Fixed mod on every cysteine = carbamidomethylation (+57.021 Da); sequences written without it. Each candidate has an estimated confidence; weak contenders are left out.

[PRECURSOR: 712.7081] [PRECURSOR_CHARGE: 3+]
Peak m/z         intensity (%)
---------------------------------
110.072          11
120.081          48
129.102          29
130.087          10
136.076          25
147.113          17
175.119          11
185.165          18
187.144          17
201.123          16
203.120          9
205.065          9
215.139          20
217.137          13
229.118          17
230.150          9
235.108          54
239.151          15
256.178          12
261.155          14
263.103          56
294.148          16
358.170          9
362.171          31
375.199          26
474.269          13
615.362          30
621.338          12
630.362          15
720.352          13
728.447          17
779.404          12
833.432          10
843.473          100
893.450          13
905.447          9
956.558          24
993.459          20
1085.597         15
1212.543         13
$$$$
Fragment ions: y1 +K 147.11, y2 +N 261.16, y3 +N 375.20, y4 +V 474.27, y5 +F 621.34, y7 +GT 779.40, y8 +N 893.45, b2 +VR 256.18, b5 +PYV 615.36, b6 +I 728.45, b7 +D 843.47, b8 +L 956.56, b9 +E 1085.60, y1-H2O 129.10, y1-NH3 130.09, y3-NH3 358.17, b2-NH3 239.15, b2-NH3++ 120.08, internal ID-CO 201.12, internal ID 229.12, imm Y 136.08
Likeliest peptide: VRPYVIDLESANGTFVNNK
Probability correct: 0.99
Alternatives: none found
Theoretical neutral mass: 2135.1011 Da | Error: +0.6 ppm | Bonds covered: 13 of 18 | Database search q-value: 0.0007 | Observed mass: 2135.102 Da | Residues whose order the peaks leave open: V1-R2, P3-V5, S10-A11, G13-T14

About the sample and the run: Species listed for the study: Spodoptera frugiperda and Trichoplusia ni. The sample: strain: Sf21; material: cells; extract: tryptic peptides, high pH reversed-phase prefractionated; method: MaxQuant Andromeda peak list, HCD FTMS. Digest: trypsin. The peak lists were processed by MaxQuant, which moves fragments of known charge to their 1+ m/z.